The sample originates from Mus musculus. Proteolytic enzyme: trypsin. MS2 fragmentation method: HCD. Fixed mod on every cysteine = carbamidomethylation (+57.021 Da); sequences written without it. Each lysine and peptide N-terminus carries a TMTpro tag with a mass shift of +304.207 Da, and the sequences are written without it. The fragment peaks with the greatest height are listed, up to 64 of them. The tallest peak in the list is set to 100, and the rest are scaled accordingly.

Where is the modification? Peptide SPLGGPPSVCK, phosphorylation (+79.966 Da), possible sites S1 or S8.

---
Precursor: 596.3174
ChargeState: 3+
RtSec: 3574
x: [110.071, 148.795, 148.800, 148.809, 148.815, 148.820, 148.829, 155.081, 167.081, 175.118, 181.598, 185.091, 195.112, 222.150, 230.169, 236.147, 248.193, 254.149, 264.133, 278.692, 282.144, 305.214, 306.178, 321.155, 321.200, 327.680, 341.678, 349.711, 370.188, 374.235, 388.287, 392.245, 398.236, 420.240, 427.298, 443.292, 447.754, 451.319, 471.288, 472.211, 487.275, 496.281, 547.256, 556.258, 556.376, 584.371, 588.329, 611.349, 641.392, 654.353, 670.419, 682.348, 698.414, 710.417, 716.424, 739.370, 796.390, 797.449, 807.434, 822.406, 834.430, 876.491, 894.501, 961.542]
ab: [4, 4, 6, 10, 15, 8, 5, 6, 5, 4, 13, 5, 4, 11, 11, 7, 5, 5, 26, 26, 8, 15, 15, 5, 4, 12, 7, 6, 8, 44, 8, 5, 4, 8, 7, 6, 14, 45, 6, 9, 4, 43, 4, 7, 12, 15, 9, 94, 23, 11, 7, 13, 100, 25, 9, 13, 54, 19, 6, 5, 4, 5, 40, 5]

On the basis of y6^2 at 496.281, b5 at 796.390 and y5 at 894.501, the site that fits is S1, not S8. Site: S1. Peptide: S[Phospho]PLGGPPSVCK.

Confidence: near certain, 99%
Ion assignments:
| m/z | ion |
|---|---|
| 451.319 | y1 |
| 611.349 | y2 |
| 306.178 | y2^2 |
| 710.417 | y3 |
| 797.449 | y4 |
| 894.501 | y5 |
| 447.754 | y5^2 |
| 496.281 | y6^2 |
| 472.211 | b1 |
| 682.348 | b3 |
| 739.370 | b4 |
| 796.390 | b5 |
| 876.491 | y5-18 |
| 487.275 | y6-18^2 |
| 471.288 | b2-98 |
| 584.371 | b3-98 |
| 641.392 | b4-98 |
| 698.414 | b5-98 |
| 654.353 | a3 |
| 155.081 | internal GP |
| 167.081 | internal PS-18 |
| 185.091 | internal PS |
| 195.112 | internal PP |
| 264.133 | internal PPS-18 |
| 282.144 | internal PPS |
| 305.214 | tag ion |